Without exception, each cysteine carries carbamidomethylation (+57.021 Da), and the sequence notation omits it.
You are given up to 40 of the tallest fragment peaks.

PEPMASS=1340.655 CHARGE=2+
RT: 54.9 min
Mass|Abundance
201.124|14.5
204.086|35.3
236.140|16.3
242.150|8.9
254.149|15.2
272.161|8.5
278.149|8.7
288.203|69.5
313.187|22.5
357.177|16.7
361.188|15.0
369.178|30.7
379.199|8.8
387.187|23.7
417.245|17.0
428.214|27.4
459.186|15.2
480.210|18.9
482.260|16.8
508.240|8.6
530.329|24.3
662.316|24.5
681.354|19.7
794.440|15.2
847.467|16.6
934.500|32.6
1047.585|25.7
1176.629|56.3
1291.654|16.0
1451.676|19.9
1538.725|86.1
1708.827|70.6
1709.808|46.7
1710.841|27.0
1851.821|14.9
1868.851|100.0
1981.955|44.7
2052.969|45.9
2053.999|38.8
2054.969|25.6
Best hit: [Acetyl]-TKDLQAICGISCDELSSMVLELR - high
Formula: C111H190N30O40S3
Bonds covered: 15 of 22
Neutral mass: 2679.295 Da
Peaks accounted for: int(IS) at 201.124, int(LQ) at 242.150, b2-18 at 254.149, b2 at 272.161, y2 at 288.203, int(LQA) at 313.187, int(DLQ) at 357.177, b3-18 at 369.178, b3 at 387.187, y3 at 417.245, int(DLQA) at 428.214, b4-18 at 482.260, y4 at 530.329, b6-18 at 681.354, b7-18 at 794.440, y7 at 847.467, y8 at 934.500, y9 at 1047.585, y10 at 1176.629, y11 at 1291.654, y12 at 1451.676, y13 at 1538.725, y15 at 1708.827, y16-17 at 1851.821, y16 at 1868.851, y18 at 2052.969

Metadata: Species: Homo sapiens. Sample details: health: Merkel cell carcinoma; material: extracellular vesicles (exosomes) from cell culture; strain: MCC13. Protein digestion was performed with trypsin. Acquired with HCD fragmentation.